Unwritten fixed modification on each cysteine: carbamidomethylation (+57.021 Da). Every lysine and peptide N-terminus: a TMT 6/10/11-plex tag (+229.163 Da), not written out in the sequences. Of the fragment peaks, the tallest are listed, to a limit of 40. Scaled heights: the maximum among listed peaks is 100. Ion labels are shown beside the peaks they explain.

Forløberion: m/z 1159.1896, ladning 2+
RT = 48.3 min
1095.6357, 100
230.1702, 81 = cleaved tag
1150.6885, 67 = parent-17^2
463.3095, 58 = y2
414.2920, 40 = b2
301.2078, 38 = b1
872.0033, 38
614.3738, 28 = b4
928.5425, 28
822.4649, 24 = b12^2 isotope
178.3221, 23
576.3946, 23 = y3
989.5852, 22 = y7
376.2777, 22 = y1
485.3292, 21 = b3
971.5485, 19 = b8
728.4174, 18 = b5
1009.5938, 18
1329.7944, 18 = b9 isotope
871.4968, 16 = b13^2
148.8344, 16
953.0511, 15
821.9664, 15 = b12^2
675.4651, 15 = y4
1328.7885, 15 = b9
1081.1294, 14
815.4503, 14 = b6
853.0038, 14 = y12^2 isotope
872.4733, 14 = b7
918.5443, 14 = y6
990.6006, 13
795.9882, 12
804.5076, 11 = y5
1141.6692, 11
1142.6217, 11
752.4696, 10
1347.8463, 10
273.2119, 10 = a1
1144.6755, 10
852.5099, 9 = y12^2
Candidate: ALAENSGVKANEVISK (0.99)
Monoisotopic mass: 2316.3621 Da; Precursor mass error: +1.1 ppm; Matched intensity: 66%

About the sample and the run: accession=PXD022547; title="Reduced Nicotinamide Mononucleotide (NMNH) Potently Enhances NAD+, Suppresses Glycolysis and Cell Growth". Material from Homo sapiens was analysed. Sample conditions: material: cultured cells. Protease used: trypsin. How were the spectra acquired? On Orbitrap Fusion Lumos, using HCD.